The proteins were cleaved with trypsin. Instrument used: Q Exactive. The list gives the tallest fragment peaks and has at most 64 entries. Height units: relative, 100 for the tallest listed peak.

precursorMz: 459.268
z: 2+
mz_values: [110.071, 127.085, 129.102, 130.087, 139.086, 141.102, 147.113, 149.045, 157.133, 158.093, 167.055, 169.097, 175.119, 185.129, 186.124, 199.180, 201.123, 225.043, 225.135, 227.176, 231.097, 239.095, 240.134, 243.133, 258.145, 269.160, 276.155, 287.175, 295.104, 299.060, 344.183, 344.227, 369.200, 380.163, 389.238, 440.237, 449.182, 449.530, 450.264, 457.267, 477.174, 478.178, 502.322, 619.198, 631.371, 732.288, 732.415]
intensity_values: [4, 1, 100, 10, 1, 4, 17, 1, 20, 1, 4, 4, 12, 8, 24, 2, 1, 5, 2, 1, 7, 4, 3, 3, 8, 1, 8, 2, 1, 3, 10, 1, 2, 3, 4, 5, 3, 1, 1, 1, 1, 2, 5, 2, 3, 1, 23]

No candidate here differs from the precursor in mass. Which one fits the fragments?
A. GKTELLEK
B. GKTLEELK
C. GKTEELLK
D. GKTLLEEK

A

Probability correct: 99%
Assignments:
147.113 → y1
276.155 → y2
389.238 → y3
502.322 → y4
631.371 → y5
732.415 → y6
186.124 → b2
287.175 → b3
129.102 → y1-18
130.087 → y1-17
258.145 → y2-18
169.097 → b2-17
269.160 → b3-18
450.264 → prec-18^2+
344.183 → int TEL
457.267 → int TELL